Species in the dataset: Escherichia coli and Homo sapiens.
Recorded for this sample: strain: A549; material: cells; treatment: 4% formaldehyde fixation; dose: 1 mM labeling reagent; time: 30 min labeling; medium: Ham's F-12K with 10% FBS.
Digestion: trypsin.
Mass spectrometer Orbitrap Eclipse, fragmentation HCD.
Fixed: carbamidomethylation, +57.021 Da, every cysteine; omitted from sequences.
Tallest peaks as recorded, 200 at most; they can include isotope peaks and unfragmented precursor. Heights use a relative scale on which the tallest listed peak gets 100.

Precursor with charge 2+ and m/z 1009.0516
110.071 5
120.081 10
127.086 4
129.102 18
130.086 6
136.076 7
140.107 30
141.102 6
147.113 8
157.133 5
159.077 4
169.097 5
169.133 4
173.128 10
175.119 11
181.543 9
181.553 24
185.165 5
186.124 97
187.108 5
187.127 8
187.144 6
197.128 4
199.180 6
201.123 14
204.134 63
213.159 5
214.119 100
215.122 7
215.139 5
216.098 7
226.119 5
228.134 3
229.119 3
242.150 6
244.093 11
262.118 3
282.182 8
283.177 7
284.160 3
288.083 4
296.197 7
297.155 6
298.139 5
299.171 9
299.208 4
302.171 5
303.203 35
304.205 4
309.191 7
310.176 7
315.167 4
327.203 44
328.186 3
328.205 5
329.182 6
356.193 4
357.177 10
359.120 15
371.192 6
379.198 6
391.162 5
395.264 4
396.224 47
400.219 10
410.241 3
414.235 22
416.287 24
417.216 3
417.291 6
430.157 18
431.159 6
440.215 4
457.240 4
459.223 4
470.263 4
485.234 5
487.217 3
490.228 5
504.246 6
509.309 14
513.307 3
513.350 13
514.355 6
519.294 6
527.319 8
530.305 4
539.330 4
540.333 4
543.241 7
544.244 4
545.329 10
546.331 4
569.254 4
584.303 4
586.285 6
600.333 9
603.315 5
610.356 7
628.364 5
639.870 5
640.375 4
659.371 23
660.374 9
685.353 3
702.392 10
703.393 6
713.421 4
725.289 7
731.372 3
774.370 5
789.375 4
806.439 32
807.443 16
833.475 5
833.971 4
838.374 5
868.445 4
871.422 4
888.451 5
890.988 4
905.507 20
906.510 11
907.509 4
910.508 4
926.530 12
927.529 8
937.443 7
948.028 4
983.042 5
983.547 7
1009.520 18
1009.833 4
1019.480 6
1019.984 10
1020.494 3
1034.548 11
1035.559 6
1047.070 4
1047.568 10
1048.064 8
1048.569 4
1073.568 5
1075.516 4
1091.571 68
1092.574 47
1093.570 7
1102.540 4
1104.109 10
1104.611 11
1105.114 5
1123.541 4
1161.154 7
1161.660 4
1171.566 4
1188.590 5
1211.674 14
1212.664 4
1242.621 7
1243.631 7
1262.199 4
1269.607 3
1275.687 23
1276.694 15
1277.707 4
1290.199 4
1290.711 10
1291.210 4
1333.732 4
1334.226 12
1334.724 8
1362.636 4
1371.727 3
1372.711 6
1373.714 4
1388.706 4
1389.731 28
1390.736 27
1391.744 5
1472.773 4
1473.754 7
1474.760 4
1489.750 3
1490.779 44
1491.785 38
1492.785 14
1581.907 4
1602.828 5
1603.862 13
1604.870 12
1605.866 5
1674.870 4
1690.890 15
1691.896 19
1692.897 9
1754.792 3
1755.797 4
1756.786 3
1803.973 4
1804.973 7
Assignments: b2 214.119 | a2 186.124 | y10 1091.571 | y2 204.134 | y10 isotope 1092.574 | b4-H2O 396.224 | b3 327.203 | y13 1490.779 | y13 isotope 1491.785 | y3 303.203 | y7 806.439 | y12 1389.731 | y12 isotope 1390.736 | y4 416.287 | y11 1275.687 | y6 659.371 | b4 414.235 | y8 905.507 | y15 isotope 1691.896 | y1-H2O 129.102 | y7 isotope 807.443 | y11 isotope 1276.694 | y15 1690.890 | internal-LS 201.123 | b5-H2O 509.309 | y13 2nd isotope 1492.785 | y14 1603.862 | b8 926.530 | y14 isotope 1604.870 | y8 isotope 906.510 | internal-NE 244.093 | y9 1034.548 | internal-TNK(prop) 400.219 | immonium F 120.081 | internal-LS-CO 173.128 | internal-NEL 357.177 | y5 545.329 | internal-NK(prop) 299.171 | y15 2nd isotope 1692.897 | y6 isotope 660.374 | b5 527.319 | a2 isotope 187.127 | y1 147.113 | b8 isotope 927.529 | y10 2nd isotope 1093.570 | b6-H2O 610.356 | b3-H2O 309.191 | y13-NH3 1473.754 | internal-TN 216.098 | b3-NH3 310.176 | b2 isotope 215.122 | y16 isotope 1804.973 | internal-FNEL 504.246 | y9 isotope 1035.559 | internal-K(prop)G 242.150 | y12-NH3 1372.711 | y1-NH3 130.086 | internal-LTN 329.182 | internal-K(prop)GE 371.192 | y4 isotope 417.291 | internal-LT-CO 187.144 | internal-SLT 302.171 | y12 2nd isotope 1391.744 | y14 2nd isotope 1605.866 | internal-LT 215.139 | internal-VL 213.159 | b6 628.364 | internal-VL-CO 185.165 | y10-H2O 1073.568 | y2-NH3 187.108 | internal-FNE 391.162 | internal-EVFN 490.228 | internal-NK(prop)GE 485.234 | b3 isotope 328.205 | y16 1803.973 | y5 isotope 546.331 | y3 isotope 304.205 | y13-NH3 isotope 1474.760 | internal-LT-H2O 197.128 | internal-TNK(prop)G 457.240 | a3 299.208 | y12-NH3 isotope 1373.714 | internal-K(prop)GEV 470.263 | y8 2nd isotope 907.509 | b13 1472.773 | y11 2nd isotope 1277.707 | internal-NK(prop)G 356.193 | y12-H2O 1371.727 | internal-SLT-H2O 284.160 | internal-FN 262.118 | internal-LTNK(prop) 513.307 | internal-EV 229.119
Best candidate: NVLSLTNK(prop)GEVFNELVGK [0.90]
Molecular formula: C90H149N23O29
Explained intensity: 67%
Backbone bonds with an ion: 16 of 17
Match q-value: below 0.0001
From protein: Integrin beta-1 (ITGB1, P05556)
Location: 221-238
Taxon: Homo sapiens
Neutral mass: 2016.089 Da
Stretches of unproven order: N1-V2